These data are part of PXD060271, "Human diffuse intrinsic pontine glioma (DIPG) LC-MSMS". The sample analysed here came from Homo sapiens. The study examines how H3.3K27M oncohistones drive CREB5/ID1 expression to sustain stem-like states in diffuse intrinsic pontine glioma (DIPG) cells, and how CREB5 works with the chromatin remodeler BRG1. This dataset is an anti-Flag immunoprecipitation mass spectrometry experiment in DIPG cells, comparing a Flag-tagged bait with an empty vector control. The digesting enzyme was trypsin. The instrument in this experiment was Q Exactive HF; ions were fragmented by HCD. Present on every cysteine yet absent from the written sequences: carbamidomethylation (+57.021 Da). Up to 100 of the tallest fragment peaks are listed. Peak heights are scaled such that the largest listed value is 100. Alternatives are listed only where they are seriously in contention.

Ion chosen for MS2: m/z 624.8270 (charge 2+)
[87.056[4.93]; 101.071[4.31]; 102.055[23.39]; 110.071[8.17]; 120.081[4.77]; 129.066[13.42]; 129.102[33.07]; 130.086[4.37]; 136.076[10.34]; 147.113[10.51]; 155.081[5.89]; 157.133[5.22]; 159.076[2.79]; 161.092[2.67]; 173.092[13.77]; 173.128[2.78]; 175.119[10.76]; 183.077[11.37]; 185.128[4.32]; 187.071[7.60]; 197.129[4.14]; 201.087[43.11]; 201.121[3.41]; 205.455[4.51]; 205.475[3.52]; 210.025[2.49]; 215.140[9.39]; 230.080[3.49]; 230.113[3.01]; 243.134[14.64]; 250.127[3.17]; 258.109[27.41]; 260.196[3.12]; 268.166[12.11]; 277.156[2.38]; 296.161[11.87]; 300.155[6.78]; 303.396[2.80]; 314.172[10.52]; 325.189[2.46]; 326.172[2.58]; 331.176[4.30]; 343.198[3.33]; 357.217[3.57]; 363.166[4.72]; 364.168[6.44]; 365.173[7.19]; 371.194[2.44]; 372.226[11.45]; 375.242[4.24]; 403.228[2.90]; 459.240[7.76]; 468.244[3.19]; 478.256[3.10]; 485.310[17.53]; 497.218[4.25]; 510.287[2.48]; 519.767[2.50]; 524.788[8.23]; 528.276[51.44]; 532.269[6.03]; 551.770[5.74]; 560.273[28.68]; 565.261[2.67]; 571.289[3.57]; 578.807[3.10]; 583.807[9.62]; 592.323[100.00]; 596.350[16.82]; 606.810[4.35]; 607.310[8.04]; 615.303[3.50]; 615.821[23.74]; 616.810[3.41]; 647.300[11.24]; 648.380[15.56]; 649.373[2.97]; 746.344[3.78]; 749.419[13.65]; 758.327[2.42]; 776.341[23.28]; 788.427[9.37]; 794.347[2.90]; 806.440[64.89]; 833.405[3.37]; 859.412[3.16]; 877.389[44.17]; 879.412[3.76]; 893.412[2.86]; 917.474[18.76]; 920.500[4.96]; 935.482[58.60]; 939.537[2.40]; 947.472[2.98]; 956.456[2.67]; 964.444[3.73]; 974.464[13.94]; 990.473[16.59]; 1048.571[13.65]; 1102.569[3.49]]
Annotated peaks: 147.113 is y1 | 372.226 is y3 | 485.310 is y4 | 648.380 is y5 | 749.419 is y6 | 806.440 is y7 | 935.482 is y8 | 468.244 is y8 2+ | 1048.571 is y9 | 524.788 is y9 2+ | 201.087 is b2 | 314.172 is b3 | 974.464 is b9 | 551.770 is b10 2+ | 129.102 is y1-H2O | 130.086 is y1-NH3 | 788.427 is y7-H2O | 917.474 is y8-H2O | 459.240 is y8-H2O 2+ | 1102.569 is y10-NH3 | 183.077 is b2-H2O | 296.161 is b3-H2O | 746.344 is b7-H2O | 859.412 is b8-H2O | 102.055 is a1 | 173.092 is a2 | 615.821 is precursor-H2O 2+ | 157.133 is internal AI-CO | 159.076 is internal GT | 185.128 is internal AI | 187.071 is internal EG | 215.140 is internal IE-CO | 243.134 is internal IE | 277.156 is internal YI | 300.155 is internal IEG | 371.194 is internal AIEG | 136.076 is immonium Y
ID: EAIEGTYID(-18.01)KK, 90%
Chemical formula: C56H89N13O19
Cleavages seen: 9 of 10
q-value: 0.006
Source protein: Small ribosomal subunit protein uS17 (RPS11, P62280)
Position in protein: 49-59
Taxon: Homo sapiens
Observed mass: 1247.639 Da
Order taken from the database: E1-A2